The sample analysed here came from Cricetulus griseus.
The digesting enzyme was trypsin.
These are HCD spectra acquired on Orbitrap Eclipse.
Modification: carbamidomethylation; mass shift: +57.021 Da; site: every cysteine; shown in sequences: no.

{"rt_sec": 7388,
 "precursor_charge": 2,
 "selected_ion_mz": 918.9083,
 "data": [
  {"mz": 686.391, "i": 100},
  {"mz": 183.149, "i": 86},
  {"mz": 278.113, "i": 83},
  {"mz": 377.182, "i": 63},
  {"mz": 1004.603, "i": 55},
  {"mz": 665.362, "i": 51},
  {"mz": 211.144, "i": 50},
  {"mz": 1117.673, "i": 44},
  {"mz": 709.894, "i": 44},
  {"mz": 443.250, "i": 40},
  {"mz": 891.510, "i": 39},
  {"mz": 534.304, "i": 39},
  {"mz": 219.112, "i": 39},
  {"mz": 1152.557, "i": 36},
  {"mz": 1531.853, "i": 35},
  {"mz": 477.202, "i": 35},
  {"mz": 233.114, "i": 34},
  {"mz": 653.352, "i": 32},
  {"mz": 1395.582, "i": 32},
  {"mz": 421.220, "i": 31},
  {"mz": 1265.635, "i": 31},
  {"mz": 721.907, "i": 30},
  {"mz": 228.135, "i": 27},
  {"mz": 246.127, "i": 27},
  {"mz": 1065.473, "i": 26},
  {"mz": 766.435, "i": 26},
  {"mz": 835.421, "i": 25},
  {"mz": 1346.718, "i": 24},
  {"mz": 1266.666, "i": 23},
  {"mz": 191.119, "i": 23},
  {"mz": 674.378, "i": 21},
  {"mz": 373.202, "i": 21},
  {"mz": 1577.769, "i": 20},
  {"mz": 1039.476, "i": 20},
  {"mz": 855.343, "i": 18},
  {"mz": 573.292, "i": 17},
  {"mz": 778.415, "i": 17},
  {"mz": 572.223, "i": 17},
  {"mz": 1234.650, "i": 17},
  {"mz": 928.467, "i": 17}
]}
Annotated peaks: 278.113 is b2 | 377.182 is b3 | 443.250 is y4 | 233.114 is y2
Likeliest peptide: YNVYPTYDFACPIVD (confidence 0.75)